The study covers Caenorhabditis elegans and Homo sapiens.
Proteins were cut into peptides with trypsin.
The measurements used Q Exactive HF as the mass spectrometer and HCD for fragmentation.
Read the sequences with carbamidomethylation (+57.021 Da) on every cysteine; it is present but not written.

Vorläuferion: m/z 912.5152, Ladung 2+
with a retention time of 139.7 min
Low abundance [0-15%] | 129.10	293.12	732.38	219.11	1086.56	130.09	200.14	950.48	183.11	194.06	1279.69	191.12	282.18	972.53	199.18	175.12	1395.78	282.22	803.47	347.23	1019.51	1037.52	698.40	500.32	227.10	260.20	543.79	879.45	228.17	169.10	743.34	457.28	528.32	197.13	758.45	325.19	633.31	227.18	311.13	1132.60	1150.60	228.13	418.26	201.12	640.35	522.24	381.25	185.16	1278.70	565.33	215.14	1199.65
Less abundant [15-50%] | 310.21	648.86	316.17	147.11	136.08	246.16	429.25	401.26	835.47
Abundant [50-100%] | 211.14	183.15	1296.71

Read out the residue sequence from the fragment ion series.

Given a precursor m/z of 912.5152 and a charge of 2+, the neutral mass equals 1823.016 Da.

y ions, from the C-terminus, starting at water plus a proton (19.018):
y1 147.11: +128.09 = K
y2 260.20: +113.09 = L/I
y3 347.23: +87.03 = S
y4 418.26: +71.03 = A
y5 565.33: +147.07 = F
y? 835.47: +270.14 = a gap, perhaps N + R
y? 972.53: +137.06 = H
y? 1086.56: +114.03 = N
y? 1199.65: +113.09 = L/I
y? 1296.71: +97.06 = P
y? 1395.78: +99.07 = V
The whole peptide (MH+) lies 428.24 above the last y ion, matching unidentified residues

b series, read from the N-terminus, beginning at a proton (1.007):
b2 219.11: +218.10 = a gap, perhaps A + F
b3 316.17: +97.06 = P
b4 429.25: +113.08 = L/I
b5 528.32: +99.07 = V

These singly charged ions give only part of the sequence: <218.10>PLVPLNH<270.14>FASLK. I and L are not distinguished.

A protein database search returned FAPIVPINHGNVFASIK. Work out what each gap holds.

The gap of 218.10 is FA, calculated 218.106.
The gap of 270.14 is GNV, calculated 270.133.
Whole peptide: calculated 1823.009 Da, measured 1823.016.

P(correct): 0.99
What each peak is: 129.10 = y1-18, 130.09 = y1-17, 147.11 = y1, 191.12 = a2, 219.11 = b2, 260.20 = y2, 282.18 = API internal, 310.21 = PIV internal, 316.17 = b3, 325.19 = PIN internal, 347.23 = y3, 381.25 = APIV internal, 401.26 = a4, 418.26 = y4, 429.25 = b4, 500.32 = a5, 528.32 = b5, 543.79 = y10^2, 565.33 = y5, 633.31 = PINHGN internal, 648.86 = y12^2, 698.40 = y13^2, 803.47 = y15^2, 835.47 = y8, 972.53 = y9, 1086.56 = y10, 1199.65 = y11, 1278.70 = y12-18, 1279.69 = y12-17, 1296.71 = y12, 1395.78 = y13